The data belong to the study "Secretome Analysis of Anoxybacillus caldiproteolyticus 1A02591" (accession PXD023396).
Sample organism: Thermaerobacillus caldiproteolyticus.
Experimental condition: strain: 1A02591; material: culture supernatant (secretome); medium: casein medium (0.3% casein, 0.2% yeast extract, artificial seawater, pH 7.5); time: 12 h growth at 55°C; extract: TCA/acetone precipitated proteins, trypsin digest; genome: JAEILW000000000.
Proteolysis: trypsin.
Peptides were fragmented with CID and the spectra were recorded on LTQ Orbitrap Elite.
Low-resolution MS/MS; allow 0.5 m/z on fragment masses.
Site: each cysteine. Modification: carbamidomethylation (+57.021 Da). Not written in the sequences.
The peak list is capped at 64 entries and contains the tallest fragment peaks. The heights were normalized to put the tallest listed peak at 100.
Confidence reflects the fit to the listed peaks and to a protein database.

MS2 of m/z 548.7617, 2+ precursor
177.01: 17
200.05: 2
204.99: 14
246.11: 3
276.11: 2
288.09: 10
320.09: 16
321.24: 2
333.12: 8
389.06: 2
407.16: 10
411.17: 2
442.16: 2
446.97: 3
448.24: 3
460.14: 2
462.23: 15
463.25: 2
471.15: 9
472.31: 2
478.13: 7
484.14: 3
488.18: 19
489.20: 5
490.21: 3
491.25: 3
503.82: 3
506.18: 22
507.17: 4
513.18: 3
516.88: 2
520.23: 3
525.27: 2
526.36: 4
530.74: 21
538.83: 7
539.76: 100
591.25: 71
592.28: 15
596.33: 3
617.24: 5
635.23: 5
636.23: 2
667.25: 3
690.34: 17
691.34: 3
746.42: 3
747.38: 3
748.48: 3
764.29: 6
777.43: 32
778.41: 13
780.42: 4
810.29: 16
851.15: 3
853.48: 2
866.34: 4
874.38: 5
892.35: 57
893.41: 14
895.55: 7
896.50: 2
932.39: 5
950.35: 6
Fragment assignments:
m/z 177.01: a2
m/z 204.99: b2
m/z 246.11: y2
m/z 320.09: b3
m/z 333.12: y3
m/z 407.16: b4
m/z 462.23: y4
m/z 463.25: y4 isotope
m/z 488.18: b5-H2O
m/z 489.20: b5-H2O isotope
m/z 506.18: b5
m/z 507.17: b5 isotope
m/z 520.23: y9(2+)
m/z 539.76: precursor-H2O(2+)
m/z 591.25: y5
m/z 592.28: y5 isotope
m/z 617.24: b6-H2O
m/z 635.23: b6
m/z 636.23: b6 isotope
m/z 690.34: y6
m/z 691.34: y6 isotope
m/z 764.29: b7
m/z 777.43: y7
m/z 778.41: y7 isotope
m/z 874.38: y8-H2O
m/z 892.35: y8
m/z 893.41: y8 isotope
m/z 932.39: b9-H2O
m/z 950.35: b9
Peptide call: GFDSVEESVK
P(correct): 99%
PTMs: none | Chemical formula: C47H73N11O19 | Mass error: +0.4 ppm | Bonds covered: 9 of 9 | Neutral mass: 1095.509 Da